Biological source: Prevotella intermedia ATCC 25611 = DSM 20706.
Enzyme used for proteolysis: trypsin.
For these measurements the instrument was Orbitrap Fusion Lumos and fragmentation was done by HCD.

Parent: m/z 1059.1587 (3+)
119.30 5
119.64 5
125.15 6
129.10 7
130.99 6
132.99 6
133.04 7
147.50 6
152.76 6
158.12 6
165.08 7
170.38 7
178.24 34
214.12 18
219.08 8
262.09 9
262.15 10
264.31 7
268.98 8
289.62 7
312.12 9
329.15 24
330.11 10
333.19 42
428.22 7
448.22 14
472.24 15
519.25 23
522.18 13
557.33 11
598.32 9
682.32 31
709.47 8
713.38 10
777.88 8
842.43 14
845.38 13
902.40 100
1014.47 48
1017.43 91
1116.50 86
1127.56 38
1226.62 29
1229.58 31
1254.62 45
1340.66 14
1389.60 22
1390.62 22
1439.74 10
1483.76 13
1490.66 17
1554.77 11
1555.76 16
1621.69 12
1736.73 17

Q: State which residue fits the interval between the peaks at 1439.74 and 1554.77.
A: The gap amounts to 115.03; the matching residue is aspartate (D) at residue mass 115.03.

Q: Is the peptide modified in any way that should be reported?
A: Yes. What should be reported: carbamidomethylation on C17.

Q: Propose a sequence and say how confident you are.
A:
1. KEDVLQEGDIVNVDMTC[Carbamidomethyl]IVDGYYADASR: 99%

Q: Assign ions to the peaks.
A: 133.04 Imm-C(cam), 214.12 internal VN, 262.09 internal TC[Carbamidomethyl], 262.15 y2, 329.15 internal NVD, 333.19 y3, 428.22 internal LQEG, 448.22 y4, 472.24 b4, 519.25 y5, 682.32 y6, 713.38 b6, 777.88 b14^2, 842.43 b7, 845.38 y7, 902.40 y8, 1014.47 b9, 1017.43 y9, 1116.50 y10, 1127.56 b10, 1226.62 b11, 1229.58 y11, 1340.66 b12, 1389.60 y12, 1390.62 y12 iso1, 1439.74 b13, 1490.66 y13, 1554.77 b14, 1555.76 b14 iso1, 1621.69 y14, 1736.73 y15

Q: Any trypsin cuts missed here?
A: 1, located after K1.